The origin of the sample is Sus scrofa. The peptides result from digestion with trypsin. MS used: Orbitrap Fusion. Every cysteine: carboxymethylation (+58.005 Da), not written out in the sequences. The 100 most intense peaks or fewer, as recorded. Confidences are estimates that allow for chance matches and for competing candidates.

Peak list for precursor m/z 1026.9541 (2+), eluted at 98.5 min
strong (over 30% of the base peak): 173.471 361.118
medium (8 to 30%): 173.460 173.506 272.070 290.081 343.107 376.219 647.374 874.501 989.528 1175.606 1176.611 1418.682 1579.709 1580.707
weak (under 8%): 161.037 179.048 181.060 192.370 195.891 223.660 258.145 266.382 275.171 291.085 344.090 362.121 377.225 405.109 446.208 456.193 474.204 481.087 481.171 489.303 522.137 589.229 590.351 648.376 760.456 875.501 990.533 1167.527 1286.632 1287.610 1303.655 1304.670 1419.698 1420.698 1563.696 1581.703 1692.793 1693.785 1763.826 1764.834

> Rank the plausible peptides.
CQAICDQWDNLGTLTQK (almost certain, 99%)

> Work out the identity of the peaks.
258.15 y2-NH3; 272.07 b2-H2O; 275.17 y2; 290.08 b2; 291.09 b2 iso1; 343.11 b3-H2O; 344.09 b3-NH3; 361.12 b3; 362.12 b3 iso1; 376.22 y3; 377.23 y3 iso1; 405.11 CDQ internal; 446.21 a4; 456.19 b4-H2O; 474.20 b4; 489.30 y4; 590.35 y5; 647.37 y6; 648.38 y6 iso1; 760.46 y7; 874.50 y8; 875.50 y8 iso1; 989.53 y9; 990.53 y9 iso1; 1175.61 y10; 1176.61 y10 iso1; 1286.63 y11-NH3; 1303.66 y11; 1304.67 y11 iso1; 1418.68 y12; 1419.70 y12 iso1; 1420.70 y12 iso2; 1579.71 y13; 1580.71 y13 iso1; 1581.70 y13 iso2; 1692.79 y14; 1693.79 y14 iso1; 1763.83 y15; 1764.83 y15 iso1

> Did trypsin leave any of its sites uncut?
Zero missed sites.

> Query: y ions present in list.
y2, y3, y4, y5, y6, y7, y8, y9, y10, y11, y12, y13, y14 and y15.

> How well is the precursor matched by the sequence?
By calculation the m/z is 1026.9537, which means an error of +0.4 ppm.